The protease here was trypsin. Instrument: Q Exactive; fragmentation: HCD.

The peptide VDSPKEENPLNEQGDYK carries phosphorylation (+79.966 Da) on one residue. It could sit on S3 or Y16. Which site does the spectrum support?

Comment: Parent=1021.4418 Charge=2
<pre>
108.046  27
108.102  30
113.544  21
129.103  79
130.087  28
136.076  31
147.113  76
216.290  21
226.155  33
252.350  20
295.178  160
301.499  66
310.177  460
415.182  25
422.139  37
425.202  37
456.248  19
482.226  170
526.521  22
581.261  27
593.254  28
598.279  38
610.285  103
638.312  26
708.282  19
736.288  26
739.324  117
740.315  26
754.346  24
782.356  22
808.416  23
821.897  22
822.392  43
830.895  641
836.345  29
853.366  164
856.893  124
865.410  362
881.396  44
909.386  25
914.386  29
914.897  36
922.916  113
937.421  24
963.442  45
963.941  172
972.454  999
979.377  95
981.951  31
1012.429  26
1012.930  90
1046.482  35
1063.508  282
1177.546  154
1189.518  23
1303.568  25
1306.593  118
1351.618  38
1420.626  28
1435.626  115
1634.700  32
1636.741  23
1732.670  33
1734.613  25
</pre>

The modification is located at S3, i.e. VDS(ph)PKEENPLNEQGDYK. The ion evidence from y2+ at 310.177, y14++ at 830.895 and y9+ at 1063.508 matches a modified S3 and not a modification on Y16.

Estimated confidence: confident, 99%
Fragment ions: 972.454 prec-H3PO4++, 830.895 y14++, 310.177 y2+, 865.410 y15-H3PO4++, 1063.508 y9+, 482.226 y4+, 853.366 y7+, 1177.546 y10+, 1306.593 y11+, 739.324 y6+, 1435.626 y12+, 922.916 y16-H3PO4++, 610.285 y5+, 979.377 b8+, 1012.930 prec-NH3++, 129.103 y1-H2O+, 147.113 y1+, 881.396 b8-H3PO4+, 822.392 y14-NH3++, 598.279 int(PKEEN), 425.202 y3+, 1046.482 y9-NH3+, 226.155 int(PK), 136.076 immonium Y, 836.345 y7-NH3+, 914.386 y15++, 593.254 y5-NH3+, 130.087 y1-NH3+, 638.312 b6-H3PO4+, 736.288 b6+, 1012.429 prec-H2O++, 1303.568 b11+, 1189.518 b10+, 782.356 y13++, 821.897 y14-H2O++, 708.282 b12-NH3++